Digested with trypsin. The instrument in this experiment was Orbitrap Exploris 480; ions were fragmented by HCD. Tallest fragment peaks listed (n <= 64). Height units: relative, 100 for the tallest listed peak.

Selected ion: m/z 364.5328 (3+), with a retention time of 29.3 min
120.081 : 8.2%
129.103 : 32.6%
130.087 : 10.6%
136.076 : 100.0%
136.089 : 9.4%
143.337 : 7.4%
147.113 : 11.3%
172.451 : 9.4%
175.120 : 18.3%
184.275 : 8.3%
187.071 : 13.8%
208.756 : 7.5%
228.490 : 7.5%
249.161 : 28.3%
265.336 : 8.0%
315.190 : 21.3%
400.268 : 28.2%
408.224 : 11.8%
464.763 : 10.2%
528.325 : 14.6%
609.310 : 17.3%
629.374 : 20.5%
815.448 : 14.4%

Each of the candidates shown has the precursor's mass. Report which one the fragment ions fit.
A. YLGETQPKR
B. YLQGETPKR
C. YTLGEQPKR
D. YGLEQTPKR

Answer: A

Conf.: 99%
Explained peaks: y1+ = 175.120, y3+ = 400.268, y4+ = 528.325, y5+ = 629.374, y5++ = 315.190, y7+ = 815.448, y7++ = 408.224, y8++ = 464.763, a2+ = 249.161, GE internal = 187.071, imm Y = 136.076